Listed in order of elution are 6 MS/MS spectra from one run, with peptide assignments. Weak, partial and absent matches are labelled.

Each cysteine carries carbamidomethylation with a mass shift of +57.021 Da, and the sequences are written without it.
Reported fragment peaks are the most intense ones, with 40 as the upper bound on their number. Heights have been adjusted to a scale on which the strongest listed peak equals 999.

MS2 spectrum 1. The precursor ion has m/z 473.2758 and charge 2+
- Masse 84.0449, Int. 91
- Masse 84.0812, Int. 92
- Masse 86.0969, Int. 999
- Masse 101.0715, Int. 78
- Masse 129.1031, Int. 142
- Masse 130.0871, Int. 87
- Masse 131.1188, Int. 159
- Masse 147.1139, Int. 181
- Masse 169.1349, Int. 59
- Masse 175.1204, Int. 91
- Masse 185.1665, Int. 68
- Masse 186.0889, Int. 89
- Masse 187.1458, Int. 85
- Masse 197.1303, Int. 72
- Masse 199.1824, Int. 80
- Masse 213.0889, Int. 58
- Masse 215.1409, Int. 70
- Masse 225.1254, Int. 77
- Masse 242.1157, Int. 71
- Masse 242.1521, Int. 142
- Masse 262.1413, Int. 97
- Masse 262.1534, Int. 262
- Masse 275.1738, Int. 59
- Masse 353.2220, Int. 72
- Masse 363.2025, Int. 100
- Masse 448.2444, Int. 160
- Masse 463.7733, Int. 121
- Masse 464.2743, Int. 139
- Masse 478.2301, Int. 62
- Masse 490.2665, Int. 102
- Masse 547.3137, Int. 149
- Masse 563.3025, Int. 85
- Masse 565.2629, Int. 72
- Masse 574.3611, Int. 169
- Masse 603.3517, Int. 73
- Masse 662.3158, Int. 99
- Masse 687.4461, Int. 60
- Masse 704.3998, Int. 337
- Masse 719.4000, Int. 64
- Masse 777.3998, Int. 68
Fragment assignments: 175.1204 -> y1 +R | 262.1534 -> y2 +S | 490.2665 -> y4 +ID | 603.3517 -> y5 +I | 704.3998 -> y6 +T | 242.1521 -> b2 +LQ | 225.1254 -> b2-NH3 | 464.2743 -> p-H2O++ | 187.1458 -> int(TI-CO) | 197.1303 -> int(TI-H2O) | 215.1409 -> int(TI) | 84.0449 -> immonium Q-NH3 | 86.0969 -> immonium L/I | 101.0715 -> immonium Q
Leading candidate: LQTIIDSR (99%)
Molecular formula: C40H72N12O14 | Cleavages seen: 5 of 7 | Measured neutral mass: 944.537 Da

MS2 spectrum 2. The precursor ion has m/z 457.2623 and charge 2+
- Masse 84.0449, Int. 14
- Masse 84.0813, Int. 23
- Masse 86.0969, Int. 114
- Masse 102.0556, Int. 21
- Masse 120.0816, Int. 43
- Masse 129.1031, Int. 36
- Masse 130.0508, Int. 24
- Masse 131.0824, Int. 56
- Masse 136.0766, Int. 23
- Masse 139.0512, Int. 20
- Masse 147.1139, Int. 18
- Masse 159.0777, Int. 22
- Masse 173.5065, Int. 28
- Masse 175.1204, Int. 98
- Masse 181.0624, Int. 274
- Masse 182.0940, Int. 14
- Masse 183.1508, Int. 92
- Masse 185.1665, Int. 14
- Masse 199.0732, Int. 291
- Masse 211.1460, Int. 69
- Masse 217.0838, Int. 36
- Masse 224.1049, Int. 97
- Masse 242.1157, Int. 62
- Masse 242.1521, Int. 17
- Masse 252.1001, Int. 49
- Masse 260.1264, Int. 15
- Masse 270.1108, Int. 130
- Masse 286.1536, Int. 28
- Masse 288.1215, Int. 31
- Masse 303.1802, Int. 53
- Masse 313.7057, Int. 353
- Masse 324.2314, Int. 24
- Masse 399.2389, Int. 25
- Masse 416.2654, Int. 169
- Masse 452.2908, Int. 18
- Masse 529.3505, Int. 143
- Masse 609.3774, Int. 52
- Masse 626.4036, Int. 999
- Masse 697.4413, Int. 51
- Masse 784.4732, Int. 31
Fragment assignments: 175.1204 -> y1 +R | 303.1802 -> y2 +Q | 416.2654 -> y3 +L | 529.3505 -> y4 +L | 626.4036 -> y5 +P | 313.7057 -> y5++ | 697.4413 -> y6 +A | 784.4732 -> y7 +S | 130.0508 -> b1 +[Acetyl]-S | 217.0838 -> b2 +S | 288.1215 -> b3 +A | 286.1536 -> y2-NH3 | 399.2389 -> y3-NH3 | 609.3774 -> y5-NH3 | 199.0732 -> b2-H2O | 270.1108 -> b3-H2O | 102.0556 -> a1 | 260.1264 -> a3 | 131.0824 -> int(SA-CO) | 159.0777 -> int(SA) | 183.1508 -> int(PL-CO) | 211.1460 -> int(PL) | 242.1521 -> int(LQ) | 324.2314 -> int(PLL) | 452.2908 -> int(PLLQ) | 84.0449 -> immonium Q-NH3 | 86.0969 -> immonium L/I
Leading candidate: [Acetyl]-SSAPLLQR (99%)
Molecular formula: C39H68N12O13 | Cleavages seen: 7 of 7 | Measured neutral mass: 912.510 Da

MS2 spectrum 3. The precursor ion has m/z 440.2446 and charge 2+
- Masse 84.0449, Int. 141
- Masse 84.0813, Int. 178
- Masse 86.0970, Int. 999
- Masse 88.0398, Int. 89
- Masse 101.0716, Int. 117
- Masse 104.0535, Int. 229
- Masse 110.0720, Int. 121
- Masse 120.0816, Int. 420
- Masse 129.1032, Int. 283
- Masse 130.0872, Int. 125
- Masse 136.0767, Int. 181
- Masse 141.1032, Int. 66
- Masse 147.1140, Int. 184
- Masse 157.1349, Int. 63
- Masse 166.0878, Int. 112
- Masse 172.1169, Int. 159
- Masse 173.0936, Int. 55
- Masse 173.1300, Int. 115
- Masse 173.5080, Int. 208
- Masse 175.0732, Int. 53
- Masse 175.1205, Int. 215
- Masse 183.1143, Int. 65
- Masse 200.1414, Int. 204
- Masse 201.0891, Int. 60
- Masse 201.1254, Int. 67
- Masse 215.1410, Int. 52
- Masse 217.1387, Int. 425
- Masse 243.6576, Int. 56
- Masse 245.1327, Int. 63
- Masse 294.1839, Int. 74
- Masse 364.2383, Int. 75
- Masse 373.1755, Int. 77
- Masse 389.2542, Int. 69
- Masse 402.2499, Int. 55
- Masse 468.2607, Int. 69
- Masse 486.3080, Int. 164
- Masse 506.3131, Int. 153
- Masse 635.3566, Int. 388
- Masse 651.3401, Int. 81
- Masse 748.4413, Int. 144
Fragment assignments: 175.1205 -> y1 +R | 506.3131 -> y4 +ALF | 635.3566 -> y5 +E | 748.4413 -> y6 +L | 245.1327 -> b2 +ML | 217.1387 -> a2 | 173.0936 -> int(EA-CO) | 201.0891 -> int(EA) | 84.0449 -> immonium E-H2O | 86.0970 -> immonium L/I | 104.0535 -> immonium M | 120.0816 -> immonium F
Leading candidate: MLEALFR (90%)
Molecular formula: C40H66N10O10S | Cleavages seen: 4 of 6 | Measured neutral mass: 878.475 Da

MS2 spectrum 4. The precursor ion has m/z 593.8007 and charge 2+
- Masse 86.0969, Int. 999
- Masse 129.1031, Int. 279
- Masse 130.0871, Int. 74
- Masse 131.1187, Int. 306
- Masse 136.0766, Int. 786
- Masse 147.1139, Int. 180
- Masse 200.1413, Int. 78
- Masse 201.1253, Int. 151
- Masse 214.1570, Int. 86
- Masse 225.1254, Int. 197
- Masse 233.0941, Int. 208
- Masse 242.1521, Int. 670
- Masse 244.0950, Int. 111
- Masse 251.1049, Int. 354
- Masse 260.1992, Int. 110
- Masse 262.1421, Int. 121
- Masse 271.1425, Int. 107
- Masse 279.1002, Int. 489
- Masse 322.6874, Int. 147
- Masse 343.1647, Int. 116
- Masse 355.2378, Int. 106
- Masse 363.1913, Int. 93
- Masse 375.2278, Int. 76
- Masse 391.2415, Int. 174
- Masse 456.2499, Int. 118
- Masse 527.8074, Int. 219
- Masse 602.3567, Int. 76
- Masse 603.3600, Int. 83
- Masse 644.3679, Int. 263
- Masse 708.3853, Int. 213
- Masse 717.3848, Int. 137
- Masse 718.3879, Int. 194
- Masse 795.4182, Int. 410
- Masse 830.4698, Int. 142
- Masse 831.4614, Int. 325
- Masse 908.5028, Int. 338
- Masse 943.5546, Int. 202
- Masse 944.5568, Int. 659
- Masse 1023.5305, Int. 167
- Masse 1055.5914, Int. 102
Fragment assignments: 147.1139 -> y1 +K | 260.1992 -> y2 +L | 391.2415 -> y3 +M | 708.3853 -> y6 +SMV | 795.4182 -> y7 +S | 908.5028 -> y8 +L | 1023.5305 -> y9 +D | 279.1002 -> b2 +YD | 129.1031 -> y1-H2O | 130.0871 -> y1-NH3 | 251.1049 -> a2 | 201.1253 -> int(LS) | 86.0969 -> immonium L/I | 136.0766 -> immonium Y
Leading candidate: YDLSSMVMLK (99%)
Molecular formula: C52H87N11O16S2 | Cleavages seen: 7 of 9 | Measured neutral mass: 1185.587 Da
Probably co-isolated: IQLIDNLLDK [z=2] - 242.1521 -> b2 | 262.1421 -> y2 | 355.2378 -> b3 | 375.2278 -> y3 | 602.3567 -> y5 | 717.3848 -> y6 | 830.4698 -> y7 | 943.5546 -> y8

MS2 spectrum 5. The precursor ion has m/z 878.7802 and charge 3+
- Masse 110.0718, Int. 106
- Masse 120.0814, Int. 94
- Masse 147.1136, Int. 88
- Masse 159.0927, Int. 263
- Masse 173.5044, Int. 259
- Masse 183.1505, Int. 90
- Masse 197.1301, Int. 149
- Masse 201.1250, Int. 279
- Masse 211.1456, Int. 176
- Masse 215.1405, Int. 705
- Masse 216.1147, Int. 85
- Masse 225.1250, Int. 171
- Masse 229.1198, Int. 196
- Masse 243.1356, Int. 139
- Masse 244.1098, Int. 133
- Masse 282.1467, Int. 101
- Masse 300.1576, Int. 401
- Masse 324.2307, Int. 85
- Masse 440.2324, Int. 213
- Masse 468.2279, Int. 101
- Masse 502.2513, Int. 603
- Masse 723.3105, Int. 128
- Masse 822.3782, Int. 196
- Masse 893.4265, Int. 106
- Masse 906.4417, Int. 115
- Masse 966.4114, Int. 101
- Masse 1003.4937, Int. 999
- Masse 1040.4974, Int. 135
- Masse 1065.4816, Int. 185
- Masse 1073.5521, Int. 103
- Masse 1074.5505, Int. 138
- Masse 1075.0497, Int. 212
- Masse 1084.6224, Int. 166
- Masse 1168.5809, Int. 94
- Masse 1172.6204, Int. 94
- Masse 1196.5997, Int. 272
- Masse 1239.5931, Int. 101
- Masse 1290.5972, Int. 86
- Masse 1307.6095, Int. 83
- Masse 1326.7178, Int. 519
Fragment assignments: 147.1136 -> y1 +K | 1084.6224 -> y10 | 229.1198 -> b2 +DI | 300.1576 -> b3 +A | 282.1467 -> b3-H2O | 201.1250 -> a2 | 110.0718 -> immonium H
Leading candidate: DIALSSGSACTSASLEPSYVLHALGK (60%)
Measured neutral mass: 2633.319 Da

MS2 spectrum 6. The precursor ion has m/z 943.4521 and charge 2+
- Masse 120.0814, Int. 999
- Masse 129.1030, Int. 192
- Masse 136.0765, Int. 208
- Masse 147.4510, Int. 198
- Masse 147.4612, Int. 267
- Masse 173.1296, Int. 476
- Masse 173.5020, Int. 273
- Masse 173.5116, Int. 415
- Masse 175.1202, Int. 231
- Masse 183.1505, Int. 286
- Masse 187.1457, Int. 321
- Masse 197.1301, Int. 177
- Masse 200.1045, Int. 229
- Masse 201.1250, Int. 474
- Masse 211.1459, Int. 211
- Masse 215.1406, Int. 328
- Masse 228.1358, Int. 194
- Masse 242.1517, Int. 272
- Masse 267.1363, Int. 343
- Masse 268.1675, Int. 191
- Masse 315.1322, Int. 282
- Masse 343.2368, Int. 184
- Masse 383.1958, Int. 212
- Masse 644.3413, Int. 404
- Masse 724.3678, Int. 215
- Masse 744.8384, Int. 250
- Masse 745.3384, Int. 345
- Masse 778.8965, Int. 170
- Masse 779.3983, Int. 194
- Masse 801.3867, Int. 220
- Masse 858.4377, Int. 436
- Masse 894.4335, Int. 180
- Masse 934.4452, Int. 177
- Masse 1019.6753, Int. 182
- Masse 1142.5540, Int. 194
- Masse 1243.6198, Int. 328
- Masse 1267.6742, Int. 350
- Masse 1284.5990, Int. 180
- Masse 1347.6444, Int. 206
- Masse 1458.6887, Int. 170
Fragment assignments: 267.1363 -> y2 +FT | 1458.6887 -> y12 | 200.1045 -> b2 +QA | 315.1322 -> b3 +D | 744.8384 -> b13-H2O++ | 745.3384 -> b13-NH3++ | 801.3867 -> b14-H2O++ | 934.4452 -> p-H2O++ | 120.0814 -> immonium F | 136.0765 -> immonium Y
Leading candidate: QADIGEYLRDEDTLFT (90%)
Molecular formula: C82H124N20O31 | Cleavages seen: 4 of 15 | Measured neutral mass: 1884.890 Da

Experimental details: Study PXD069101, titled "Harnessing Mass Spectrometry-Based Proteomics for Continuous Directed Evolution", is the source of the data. Sample organism: Saccharomyces cerevisiae. Yeast OrthoRep populations carrying the Arabidopsis methionine synthases AtMS1 or AtMS2 were continuously evolved under rising selenomethionine in methionine-free medium. Label-free untargeted proteomics compared evolved with unevolved (starter) populations of each enzyme to assess target enzyme abundance and host methionine metabolic adaptation. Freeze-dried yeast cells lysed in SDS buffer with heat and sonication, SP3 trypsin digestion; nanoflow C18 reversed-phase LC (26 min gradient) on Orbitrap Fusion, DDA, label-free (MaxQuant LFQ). Conditions of this sample: method: nano C18 LC, Orbitrap Fusion DDA, label-free. Peptides were produced with trypsin as the protease. These are HCD spectra.